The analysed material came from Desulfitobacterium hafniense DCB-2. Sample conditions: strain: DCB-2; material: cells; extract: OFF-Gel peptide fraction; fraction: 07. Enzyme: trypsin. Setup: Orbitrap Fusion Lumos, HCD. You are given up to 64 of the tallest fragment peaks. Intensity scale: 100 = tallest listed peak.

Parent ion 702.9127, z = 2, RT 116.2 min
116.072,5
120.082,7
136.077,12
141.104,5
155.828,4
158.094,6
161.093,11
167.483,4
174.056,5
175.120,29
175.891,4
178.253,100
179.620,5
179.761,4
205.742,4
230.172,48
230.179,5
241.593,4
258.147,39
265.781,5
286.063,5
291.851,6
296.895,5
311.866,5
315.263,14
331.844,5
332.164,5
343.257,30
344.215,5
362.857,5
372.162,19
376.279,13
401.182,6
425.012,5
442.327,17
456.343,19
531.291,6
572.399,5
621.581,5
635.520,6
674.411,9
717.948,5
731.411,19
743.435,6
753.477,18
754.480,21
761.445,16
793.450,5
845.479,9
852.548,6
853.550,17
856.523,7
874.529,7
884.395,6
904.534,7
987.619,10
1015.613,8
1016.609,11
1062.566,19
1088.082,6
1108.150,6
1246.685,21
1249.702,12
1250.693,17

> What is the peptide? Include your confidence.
{"[TMT6plex]-LIW[Dioxidation]SILQDR": "90%"}

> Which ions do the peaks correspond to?
y1 +R (175.120), y4 +LQD (531.291), y6 +SI (731.411), y8 +IW[Dioxidation] (1062.566), b1 +[TMT6plex]-L (343.257), b2 +I (456.343), b3 +W[Dioxidation] (674.411), b4 +S (761.445), b5 +I (874.529), b6 +L (987.619), y1-NH3 (158.094), y3-NH3 (401.182), b4-H2O (743.435), b5-H2O (856.523), a1 (315.263), tag ion (230.172)